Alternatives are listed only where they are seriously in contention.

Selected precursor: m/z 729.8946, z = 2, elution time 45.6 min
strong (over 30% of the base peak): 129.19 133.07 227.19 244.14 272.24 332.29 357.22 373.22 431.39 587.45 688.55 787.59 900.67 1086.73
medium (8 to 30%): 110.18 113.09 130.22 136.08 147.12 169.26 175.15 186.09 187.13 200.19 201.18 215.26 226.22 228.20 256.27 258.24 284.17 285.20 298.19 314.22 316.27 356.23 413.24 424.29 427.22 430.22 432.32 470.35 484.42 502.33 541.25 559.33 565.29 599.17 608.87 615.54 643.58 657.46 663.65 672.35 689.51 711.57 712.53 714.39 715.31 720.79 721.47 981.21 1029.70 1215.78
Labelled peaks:
129.19	y1-H2O
147.12	y1
226.22	b2-H2O
227.19	b2-NH3
244.14	b2
314.22	y2-H2O
332.29	y2
356.23	b3-NH3
373.22	b3
413.24	b4-NH3
430.22	b4
431.39	y3
541.25	b5-H2O
559.33	b5
587.45	y5
672.35	b6
688.55	y6
689.51	y6 13C
787.59	y7
900.67	y8
1029.70	y9
1086.73	y10
1215.78	y11
Sequence: DQEGEIVTGVVK(+57.02)K
Probability correct: 90%
Lower-ranked matches: none
Modified residues: carbamidomethylation on K12
Formula: C62H107N17O23
Calculated monoisotopic mass: 1457.7726 Da
Error: +1.4 ppm
Bonds covered: 10 of 12
Observed mass: 1457.775 Da
Order not fixed by the main ion series: D1-Q2, G9-V10

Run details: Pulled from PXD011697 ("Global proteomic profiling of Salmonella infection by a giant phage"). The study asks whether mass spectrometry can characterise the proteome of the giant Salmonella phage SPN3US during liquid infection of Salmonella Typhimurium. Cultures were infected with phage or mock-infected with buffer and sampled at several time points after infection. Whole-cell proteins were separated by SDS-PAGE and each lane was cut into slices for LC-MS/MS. Conditions of this sample: organism: Salmonella enterica serovar Typhimurium; material: cells; medium: M9CA medium with glucose. enzyme=trypsin. The instrument in this experiment was Orbitrap Fusion Lumos. Fragments were measured at unit resolution, so match them within 0.5 m/z.